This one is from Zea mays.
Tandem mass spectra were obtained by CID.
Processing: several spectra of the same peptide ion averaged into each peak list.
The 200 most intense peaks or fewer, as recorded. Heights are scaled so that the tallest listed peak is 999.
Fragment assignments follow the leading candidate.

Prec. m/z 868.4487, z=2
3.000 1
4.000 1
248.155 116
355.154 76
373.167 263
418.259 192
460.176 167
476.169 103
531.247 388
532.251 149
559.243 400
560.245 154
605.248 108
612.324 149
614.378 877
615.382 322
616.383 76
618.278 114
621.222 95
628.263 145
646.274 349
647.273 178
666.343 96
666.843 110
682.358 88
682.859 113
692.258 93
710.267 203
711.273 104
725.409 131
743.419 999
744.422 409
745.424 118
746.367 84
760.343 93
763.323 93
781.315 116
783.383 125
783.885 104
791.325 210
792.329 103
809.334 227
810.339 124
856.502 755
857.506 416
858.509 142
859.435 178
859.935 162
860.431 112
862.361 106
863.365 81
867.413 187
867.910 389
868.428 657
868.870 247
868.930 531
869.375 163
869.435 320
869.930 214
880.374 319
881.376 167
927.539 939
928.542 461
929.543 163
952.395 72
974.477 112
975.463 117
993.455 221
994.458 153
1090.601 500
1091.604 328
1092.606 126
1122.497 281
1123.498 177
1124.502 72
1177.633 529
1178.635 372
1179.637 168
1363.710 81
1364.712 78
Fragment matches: 248.155 (y(2)); 418.259 (y(4)); 614.378 (y(6)); 743.419 (y(7)); 856.502 (y(8)); 927.539 (y(9)); 1090.601 (y(10)); 1177.633 (y(11)); 1363.710 (y(12)); 682.358 (y(12)²⁺); 783.383 (y(14)²⁺); 373.167 (b(4)); 559.243 (b(5)); 646.274 (b(6)); 809.334 (b(7)); 880.374 (b(8)); 993.455 (b(9)); 1122.497 (b(10)); 725.409 (y(7)-H2O); 355.154 (b(4)-H2O); 628.263 (b(6)-H2O); 791.325 (b(7)-H2O); 862.361 (b(8)-H2O); 531.247 (a(5)); 618.278 (a(6)); 859.435 (p-H2O²⁺); 868.428 (p²⁺); 476.169 (int. SDWS); 532.251 (a(5) M+1); 560.245 (b(5) M+1); 615.382 (y(6) M+1); 616.383 (y(6) M+2); 647.273 (b(6) M+1); 682.859 (y(12)²⁺ M+1); 744.422 (y(7) M+1); 745.424 (y(7) M+2); 783.885 (y(14)²⁺ M+1); 792.329 (b(7)-H2O M+1); 810.339 (b(7) M+1); 857.506 (y(8) M+1); 858.509 (y(8) M+2); 859.935 (p-H2O²⁺ M+1); 860.431 (p-H2O²⁺ M+2); 863.365 (b(8)-H2O M+1); 868.930 (p²⁺ M+1); 869.435 (p²⁺ M+2); 869.930 (p²⁺ M+3); 881.376 (b(8) M+1); 928.542 (y(9) M+1); 929.543 (y(9) M+2); 994.458 (b(9) M+1); 1091.604 (y(10) M+1); 1092.606 (y(10) M+2); 1123.498 (b(10) M+1); 1124.502 (b(10) M+2); 1178.635 (y(11) M+1); 1179.637 (y(11) M+2); 1364.712 (y(12) M+1)
Best match: AVSDWSYAIEPVGITK (99%)
Mods: none
Molecular formula: C80H122N18O25
Share of listed intensity explained: 85%
Bonds covered: 10 of 15
Stretches of unproven order: A1-V2, S3-D4, P11-V12, G13-I14, T15-K16